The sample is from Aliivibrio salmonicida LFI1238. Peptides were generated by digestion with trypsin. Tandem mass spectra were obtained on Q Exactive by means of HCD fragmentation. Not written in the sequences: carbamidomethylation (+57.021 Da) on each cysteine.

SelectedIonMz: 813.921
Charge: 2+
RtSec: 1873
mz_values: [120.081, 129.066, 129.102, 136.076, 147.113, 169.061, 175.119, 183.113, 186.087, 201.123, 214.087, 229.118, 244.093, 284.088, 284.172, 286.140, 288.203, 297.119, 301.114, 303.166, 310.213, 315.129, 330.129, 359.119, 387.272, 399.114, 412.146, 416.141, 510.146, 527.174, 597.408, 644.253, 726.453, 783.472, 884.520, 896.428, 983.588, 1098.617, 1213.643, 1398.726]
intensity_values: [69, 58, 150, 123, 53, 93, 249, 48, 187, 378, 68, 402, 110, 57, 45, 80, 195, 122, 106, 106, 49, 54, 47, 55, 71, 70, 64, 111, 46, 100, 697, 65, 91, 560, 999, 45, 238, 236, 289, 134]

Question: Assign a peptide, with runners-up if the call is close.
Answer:
- VEGQDDVTGEPLVIR	firm

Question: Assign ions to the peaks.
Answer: y1 175.119 | internal GQ 186.087 | a2 201.123 | b2 229.118 | internal QD 244.093 | b3 286.140 | y2 288.203 | internal EGQ-H2O 297.119 | internal GQD 301.114 | internal PLV 310.213 | internal EGQ 315.129 | internal DDV 330.129 | internal QDD 359.119 | y3 387.272 | internal GQDD 416.141 | y5 597.408 | b6 644.253 | y6 726.453 | y7 783.472 | y8 884.520 | y9 983.588 | y10 1098.617 | y11 1213.643 | y13 1398.726

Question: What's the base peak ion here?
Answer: mz=884.520; ion=y8; description=the last 8 residues (TGEPLVIR), charge 1+

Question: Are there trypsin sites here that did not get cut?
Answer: Missed cleavages: none.